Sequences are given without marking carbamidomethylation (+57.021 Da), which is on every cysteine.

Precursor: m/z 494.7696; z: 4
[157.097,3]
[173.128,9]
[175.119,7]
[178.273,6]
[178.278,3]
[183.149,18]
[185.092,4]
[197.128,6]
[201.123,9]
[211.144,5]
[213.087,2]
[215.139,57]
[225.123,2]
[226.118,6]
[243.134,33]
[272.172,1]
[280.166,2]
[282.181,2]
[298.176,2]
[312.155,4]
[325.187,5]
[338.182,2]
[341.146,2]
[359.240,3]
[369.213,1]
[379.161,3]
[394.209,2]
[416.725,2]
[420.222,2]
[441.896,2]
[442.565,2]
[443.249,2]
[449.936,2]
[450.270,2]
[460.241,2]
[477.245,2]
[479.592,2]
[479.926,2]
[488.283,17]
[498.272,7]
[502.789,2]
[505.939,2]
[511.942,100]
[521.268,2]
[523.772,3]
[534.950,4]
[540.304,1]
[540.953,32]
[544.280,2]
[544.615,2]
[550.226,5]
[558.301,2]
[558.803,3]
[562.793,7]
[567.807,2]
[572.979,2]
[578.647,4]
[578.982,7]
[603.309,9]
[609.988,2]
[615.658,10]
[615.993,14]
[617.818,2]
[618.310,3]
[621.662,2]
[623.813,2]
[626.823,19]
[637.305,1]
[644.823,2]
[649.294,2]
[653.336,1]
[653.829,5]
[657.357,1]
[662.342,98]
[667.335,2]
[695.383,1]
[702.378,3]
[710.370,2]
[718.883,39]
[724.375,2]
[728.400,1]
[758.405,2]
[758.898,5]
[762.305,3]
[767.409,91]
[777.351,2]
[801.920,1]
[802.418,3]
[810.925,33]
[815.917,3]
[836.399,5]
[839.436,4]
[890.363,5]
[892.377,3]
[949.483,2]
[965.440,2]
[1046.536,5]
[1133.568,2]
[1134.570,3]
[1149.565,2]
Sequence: LELSPIAQERHVDEAIR
P(correct): 99%
Formula: C85H142N26O28; Calculated monoisotopic mass: 1975.0487 Da; Explained intensity: 81%; Cleavages seen: 15 of 16; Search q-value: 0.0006; Protein: Minichromosome maintenance protein 5 (MCM5, P29496); Location: 666-682; Taxon: Saccharomyces cerevisiae
Peak assignments: {"y1": 175.119, "y3": 359.240, "y4": 488.283, "y5": 603.309, "y6": 702.378, "y7": 839.436, "y7++": 420.222, "y8++": 498.272, "y9++": 562.793, "y10++": 626.823, "y11++": 662.342, "y11+++": 441.896, "y12++": 718.883, "y12+++": 479.592, "y13++": 767.409, "y13+++": 511.942, "y14++": 810.925, "y14+++": 540.953, "y15+++": 578.647, "y16+++": 621.662, "b2": 243.134, "b4": 443.249, "b5": 540.304, "y10-H2O++": 617.818, "y10-NH3++": 618.310, "y11-H2O++": 653.336, "y11-NH3++": 653.829, "y12-NH3++": 710.370, "y13-H2O++": 758.405, "y13-NH3++": 758.898, "y14-H2O++": 801.920, "y14-NH3++": 802.418, "b2-H2O": 225.123, "a2": 215.139, "SP-CO internal": 157.097, "LS-CO internal": 173.128, "PI-CO internal": 183.149, "SP internal": 185.092, "LS internal": 201.123, "PI internal": 211.144, "LSP-H2O internal": 280.166, "PIA internal": 282.181, "LSP internal": 298.176, "SPIA internal": 369.213, "PIAQER internal": 695.383, "y12+++ M+1": 479.926, "y15+++ M+1": 578.982}

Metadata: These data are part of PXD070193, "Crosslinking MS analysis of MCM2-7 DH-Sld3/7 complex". The origin of the sample is Saccharomyces cerevisiae. The sample: run type: fraction series; material: purified MCM2-7 double hexamer-Sld3/Sld7 protein complex; treatment: BS3 crosslinking; dose: 5 mM BS3; extract: tryptic peptides, size exclusion enriched crosslinked peptides; fraction: SEC fraction 9. Proteolysis: trypsin. Instrument = Orbitrap Fusion Lumos.